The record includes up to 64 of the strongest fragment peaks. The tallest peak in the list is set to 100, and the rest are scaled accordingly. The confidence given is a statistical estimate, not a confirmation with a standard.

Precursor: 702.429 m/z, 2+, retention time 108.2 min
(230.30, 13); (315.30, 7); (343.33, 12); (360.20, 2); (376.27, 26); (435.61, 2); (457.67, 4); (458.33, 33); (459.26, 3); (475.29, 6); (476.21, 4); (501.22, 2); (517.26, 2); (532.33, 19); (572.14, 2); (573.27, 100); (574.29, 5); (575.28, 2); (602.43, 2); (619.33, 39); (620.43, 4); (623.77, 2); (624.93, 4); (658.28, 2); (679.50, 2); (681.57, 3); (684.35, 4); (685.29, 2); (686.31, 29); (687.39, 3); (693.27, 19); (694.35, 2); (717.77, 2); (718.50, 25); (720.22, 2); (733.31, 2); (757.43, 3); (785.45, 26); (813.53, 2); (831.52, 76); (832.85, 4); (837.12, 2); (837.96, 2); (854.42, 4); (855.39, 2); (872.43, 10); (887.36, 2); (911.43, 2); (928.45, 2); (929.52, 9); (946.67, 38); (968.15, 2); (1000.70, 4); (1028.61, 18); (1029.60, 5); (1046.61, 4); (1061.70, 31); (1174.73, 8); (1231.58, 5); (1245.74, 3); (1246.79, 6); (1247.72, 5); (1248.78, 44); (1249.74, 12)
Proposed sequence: [TMT6plex]-IDDIVSGVK[TMT6plex] - 99%
Molecular formula: C57[13C]8H112N12[15N]2O19
Theoretical neutral mass: 1402.8437 Da
Explained intensity: 77%
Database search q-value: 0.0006
From protein: T-complex protein 1 subunit gamma (PAPYR_254, A0ABQ8UV95)
Species: Paratrimastix pyriformis
Peak identities: 376.27 is y1 | 475.29 is y2 | 532.33 is y3 | 619.33 is y4 | 718.50 is y5 | 831.52 is y6 | 946.67 is y7 | 1061.70 is y8 | 343.33 is b1 | 458.33 is b2 | 573.27 is b3 | 686.31 is b4 | 785.45 is b5 | 872.43 is b6 | 929.52 is b7 | 1028.61 is b8 | 813.53 is y6-H2O | 854.42 is b6-H2O | 911.43 is b7-H2O | 315.30 is a1 | 757.43 is a5 | 693.27 is parent-H2O 2+ | 459.26 is b2 isotope | 574.29 is b3 isotope | 620.43 is y4 isotope | 687.39 is b4 isotope | 855.39 is b6-H2O isotope | 1029.60 is b8 isotope

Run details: Sample source (organism): Paratrimastix pyriformis. Enzyme used for proteolysis: trypsin. Fragmentation: CID; instrument: Orbitrap Fusion. Fragment m/z values are accurate only to about 0.5.